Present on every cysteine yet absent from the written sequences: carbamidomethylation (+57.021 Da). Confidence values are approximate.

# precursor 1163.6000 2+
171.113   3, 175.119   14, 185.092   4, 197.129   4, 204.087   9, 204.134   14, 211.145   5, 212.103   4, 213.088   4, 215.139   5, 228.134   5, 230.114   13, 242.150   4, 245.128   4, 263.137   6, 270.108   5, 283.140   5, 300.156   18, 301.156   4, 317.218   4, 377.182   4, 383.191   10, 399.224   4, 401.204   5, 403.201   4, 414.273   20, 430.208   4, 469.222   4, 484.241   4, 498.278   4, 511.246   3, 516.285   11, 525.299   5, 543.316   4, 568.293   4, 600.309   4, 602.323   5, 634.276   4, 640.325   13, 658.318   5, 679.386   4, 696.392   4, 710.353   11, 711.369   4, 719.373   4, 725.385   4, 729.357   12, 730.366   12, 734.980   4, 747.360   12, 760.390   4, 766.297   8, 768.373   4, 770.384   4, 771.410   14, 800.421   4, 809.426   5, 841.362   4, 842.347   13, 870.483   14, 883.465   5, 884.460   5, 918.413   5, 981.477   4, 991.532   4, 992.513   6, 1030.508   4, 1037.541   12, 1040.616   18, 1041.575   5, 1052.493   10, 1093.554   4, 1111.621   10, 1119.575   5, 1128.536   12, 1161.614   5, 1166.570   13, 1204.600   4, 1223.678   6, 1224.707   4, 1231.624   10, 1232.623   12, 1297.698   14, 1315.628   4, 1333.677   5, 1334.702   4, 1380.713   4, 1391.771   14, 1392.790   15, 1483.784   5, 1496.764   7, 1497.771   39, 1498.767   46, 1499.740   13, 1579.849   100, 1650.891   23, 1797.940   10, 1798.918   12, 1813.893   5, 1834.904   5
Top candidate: LGETQFAPGQWAGIVLDEPIGK
P(correct): 99%
Other candidates: -
Formula: C107H164N26O32 | Error: -6.5 ppm | Protein match: CAP-Gly domain-containing linker protein 1 (CLIP1, P30622) | Observed mass: 2325.185 Da | Order taken from the database: L1-G2, P8-Q10, G13-I14, L16-D17, G21-K22
Peak assignments: b2 = 171.113, y2 = 204.134, internal AGI = 242.150, internal PGQ = 283.140, b3 = 300.156, y3 = 317.218, internal TQF = 377.182, b4-H2O = 383.191, b4 = 401.204, y4 = 414.273, internal PGQW = 469.222, b5-H2O = 511.246, y5-H2O = 525.299, y5 = 543.316, y6-H2O = 640.325, b6-H2O = 658.318, a7 = 719.373, b7-H2O = 729.357, b7 = 747.360, y7 = 771.410, y8 = 870.483, y10 = 1040.616, y11 = 1111.621, y12 = 1297.698, y15 = 1579.849, y16 = 1650.891, y17 = 1797.940

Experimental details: Taxon: Homo sapiens. Sample details: strain: OVISE; material: cultured cells; genotype: ARID1A mutant with tet-inducible wild-type ARID1A; treatment: vehicle (DMSO); time: 96 h; medium: RPMI 1640 with 10% fetal calf serum. Fragment ions were generated by HCD.